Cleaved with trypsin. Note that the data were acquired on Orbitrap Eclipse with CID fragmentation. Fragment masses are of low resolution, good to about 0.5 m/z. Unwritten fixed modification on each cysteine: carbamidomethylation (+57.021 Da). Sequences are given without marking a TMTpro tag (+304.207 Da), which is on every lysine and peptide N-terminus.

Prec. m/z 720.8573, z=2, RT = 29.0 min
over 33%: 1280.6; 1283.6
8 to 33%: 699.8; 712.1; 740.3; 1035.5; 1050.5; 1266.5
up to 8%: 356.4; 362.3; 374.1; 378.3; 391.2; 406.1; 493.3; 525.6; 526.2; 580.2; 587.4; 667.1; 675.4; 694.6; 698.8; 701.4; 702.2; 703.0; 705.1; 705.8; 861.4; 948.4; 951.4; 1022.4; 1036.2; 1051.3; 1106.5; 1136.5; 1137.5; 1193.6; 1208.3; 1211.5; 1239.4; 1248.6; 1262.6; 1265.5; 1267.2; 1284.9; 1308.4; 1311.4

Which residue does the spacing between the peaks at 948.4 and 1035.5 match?
The two peaks differ by 87.1; this matches serine (S), residue mass 87.0.

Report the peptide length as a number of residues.
Residues: 10.

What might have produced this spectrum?
TSSCPNVSER (prob. 99%)

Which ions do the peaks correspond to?
391.2 y3; 701.4 y6; 861.4 y7; 948.4 y8; 1035.5 y9; 406.1 b1; 580.2 b3; 740.3 b4; 951.4 b6; 1050.5 b7; 1137.5 b8; 1266.5 b9; 1248.6 b9-H2O; 1022.4 a7; 712.1 precursor-H2O++

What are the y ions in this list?
y3, y6, y7, y8 and y9.

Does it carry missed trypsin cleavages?
Missed sites: 0.